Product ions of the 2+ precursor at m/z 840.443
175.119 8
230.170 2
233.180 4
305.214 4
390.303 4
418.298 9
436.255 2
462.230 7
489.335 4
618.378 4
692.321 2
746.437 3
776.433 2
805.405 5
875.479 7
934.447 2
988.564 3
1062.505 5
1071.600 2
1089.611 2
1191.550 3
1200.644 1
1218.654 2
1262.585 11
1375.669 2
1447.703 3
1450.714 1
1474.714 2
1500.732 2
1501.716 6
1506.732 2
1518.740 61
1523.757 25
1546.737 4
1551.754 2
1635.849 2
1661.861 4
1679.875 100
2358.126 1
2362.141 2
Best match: (tmtpro)-LAEQELTEASER - firm, 99%
PTMs: a TMTpro tag on the N-terminus
Formula: C64[13C]7H119N17[15N]2O27
Backbone bonds with an ion: 9 of 11
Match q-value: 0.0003
Organism: Python bivittatus
Observed mass: 1678.871 Da
Stretches of unproven order: A9-E11
Peak annotations:
1679.875	precursor
1262.585	y11
418.298	b1
175.119	y1
462.230	y4
875.479	b5
1062.505	y9
805.405	y7
390.303	a1
489.335	b2
618.378	b3
305.214	tag ion
1191.550	y10
988.564	b6
746.437	b4
1089.611	b7
1218.654	b8
1071.600	b7-H2O
934.447	y8
692.321	y6
1200.644	b8-H2O

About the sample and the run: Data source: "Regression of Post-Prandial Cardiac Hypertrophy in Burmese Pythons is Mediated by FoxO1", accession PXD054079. The sample originates from Python bivittatus. Experimental condition: material: heart ventricle tissue; mixed: pooled feeding timepoints (TMT multiplex). Proteins were digested with trypsin. Instrument of acquisition: Q Exactive HF-X. The software merged each recognised isotope cluster into one peak at charge 1.